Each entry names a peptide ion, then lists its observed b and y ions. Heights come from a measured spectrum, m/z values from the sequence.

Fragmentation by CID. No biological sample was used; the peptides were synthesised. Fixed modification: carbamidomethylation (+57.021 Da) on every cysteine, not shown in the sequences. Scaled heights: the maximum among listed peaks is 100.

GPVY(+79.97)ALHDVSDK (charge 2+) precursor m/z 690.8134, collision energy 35
254.150	8	b3
262.140	11	y2
349.172	33	y3
350.667	2	y6 2+
448.240	51	y4
467.197	5	b8 2+
497.180	24	b4
516.731	4	b9 2+
560.247	4	b10 2+
563.267	52	y5
564.242	48	y9 2+
568.217	23	b5
613.776	16	y10 2+
617.761	13	b11 2+
662.303	22	y11 2+
681.301	100	b6
700.326	43	y6
813.410	39	y7
818.360	48	b7
884.447	43	y8
933.387	64	b8
1032.455	63	b9
1119.487	11	b10
1127.477	40	y9
1226.545	11	y10
1234.514	33	b11

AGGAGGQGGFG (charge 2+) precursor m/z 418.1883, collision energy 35
129.066	13	b2
186.087	11	b3
223.108	32	y2
257.124	35	b4
280.129	17	y3
314.146	24	b5
337.151	100	y4
371.167	40	b6
465.209	21	y5
499.226	97	b7
522.231	27	y6
556.247	21	b8
579.252	70	y7
613.269	43	b9
650.289	16	y8
707.311	16	y9
760.337	40	b10

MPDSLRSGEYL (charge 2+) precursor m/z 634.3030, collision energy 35
229.101	2	b2
295.165	11	y2
344.127	3	b3
431.159	2	b4
487.224	6	b9 2+
520.256	1	y9 2+
544.244	2	b5
568.261	4	y5
568.756	100	b10 2+
700.345	9	b6
724.362	11	y6
787.377	2	b7
837.446	5	y7
844.398	2	b8
924.479	9	y8
973.441	19	b9
1039.505	13	y9
1136.558	18	y10

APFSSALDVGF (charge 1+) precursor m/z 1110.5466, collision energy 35
403.198	2	b4
490.230	6	b5
550.287	1	y5
561.267	9	b6
621.324	3	y6
674.351	16	b7
708.356	3	y7
789.378	71	b8
795.388	3	y8
888.446	100	b9
942.457	2	y9
945.468	24	b10
1039.510	2	y10

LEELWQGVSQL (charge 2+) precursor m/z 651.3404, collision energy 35
243.134	8	b2
260.160	3	y2
347.193	57	y3
372.177	15	b3
446.261	2	y4
485.261	25	b4
503.282	42	y5
631.341	85	y6
671.340	59	b5
799.398	53	b6
817.420	28	y7
856.420	4	b7
930.504	7	y8
955.488	100	b8
1042.520	6	b9
1170.579	4	b10

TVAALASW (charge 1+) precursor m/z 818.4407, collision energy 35
272.160	3	b3
292.129	5	y2
343.198	10	b4
363.166	3	y3
456.282	31	b5
476.250	13	y4
527.319	89	b6
547.287	19	y5
614.351	100	b7
618.325	39	y6

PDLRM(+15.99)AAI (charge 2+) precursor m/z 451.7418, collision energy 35
132.102	2	y1
203.139	3	y2
213.087	7	b2
274.176	1	y3
315.157	5	b5 2+
326.171	3	b3
345.702	2	y6 2+
350.676	21	b6 2+
386.195	100	b7 2+
403.215	7	y7 2+
421.212	10	y4
482.272	5	b4
577.313	5	y5
629.308	30	b5
690.397	7	y6
700.345	8	b6
771.382	17	b7
805.424	5	y7

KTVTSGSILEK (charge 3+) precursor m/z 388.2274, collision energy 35
147.113	19	y1
195.123	4	y3 2+
215.637	19	b4 2+
251.665	8	y4 2+
259.153	6	b5 2+
276.155	10	y2
287.663	4	b6 2+
295.181	8	y5 2+
323.692	21	y6 2+
329.218	10	b3
331.179	15	b7 2+
367.208	100	y7 2+
389.239	6	y3
417.732	4	y8 2+
430.266	13	b4
444.263	13	b9 2+
467.266	23	y9 2+
502.324	15	y4
508.785	19	b10 2+
517.298	15	b5
517.790	13	y10 2+
574.320	8	b6
589.356	8	y5
646.377	12	y6
661.352	8	b7
733.409	4	y7

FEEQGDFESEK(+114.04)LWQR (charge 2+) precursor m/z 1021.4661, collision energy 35
303.178	8	y2
406.161	6	b3
489.257	71	y3
530.780	2	y7 2+
534.219	7	b4
591.241	2	b5
602.341	59	y4
668.836	2	y9 2+
706.268	16	b6
726.349	2	y10 2+
754.860	5	y11 2+
818.889	7	y12 2+
844.479	57	y5
853.336	8	b7
883.411	12	y13 2+
947.932	6	y14 2+
973.521	29	y6
982.379	23	b8
1060.553	100	y7
1069.411	5	b9
1189.596	52	y8
1198.453	10	b10
1336.664	52	y9
1440.591	18	b11
1451.691	15	y10
1508.713	43	y11
1553.675	26	b12
1636.771	4	y12
1739.755	12	b13
1765.814	2	y13
1867.813	8	b14

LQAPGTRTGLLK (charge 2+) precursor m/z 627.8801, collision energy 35
242.150	38	b2
260.197	5	y2
313.187	23	b3
373.281	1	y3
423.264	2	y8 2+
430.302	2	y4
471.790	43	y9 2+
498.285	5	b10 2+
507.309	74	y10 2+
531.350	6	y5
554.827	3	b11 2+
568.309	2	b6
571.338	13	y11 2+
687.451	2	y6
724.410	4	b7
788.499	2	y7
825.458	3	b8
845.520	6	y8
882.479	3	b9
942.573	100	y9
995.563	20	b10
1013.610	55	y10
1108.647	29	b11

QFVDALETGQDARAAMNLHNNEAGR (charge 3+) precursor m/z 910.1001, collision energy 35
303.178	3	y3
330.657	2	y6 2+
375.203	4	b3
399.186	10	y7 2+
432.220	2	y4
455.728	3	y8 2+
490.230	3	b4
546.263	8	y5
561.267	2	b5
578.270	5	y10 2+
613.788	4	y11 2+
649.307	8	y12 2+
660.306	20	y6
674.351	8	b6
716.347	3	b13 2+
727.357	14	y13 2+
751.865	7	b14 2+
762.876	99	y14 2+
787.384	11	b15 2+
797.365	29	y7
803.393	8	b7
820.390	23	y15 2+
852.904	9	b16 2+
884.419	23	y16 2+
912.930	2	y17 2+
961.463	4	b9
963.453	85	y18 2+
966.468	8	b18 2+
1024.492	13	y9
1027.975	100	y19 2+
1034.997	5	b19 2+
1084.517	67	y20 2+
1089.521	3	b10
1092.019	4	b20 2+
1120.035	76	y21 2+
1149.040	5	b21 2+
1155.532	9	y10
1177.549	79	y22 2+
1204.548	14	b11
1213.561	8	b22 2+
1227.083	77	y23 2+
1275.585	4	b12
1277.591	4	b24 2+
1297.607	7	y12
1300.617	7	y24 2+
1573.760	2	b15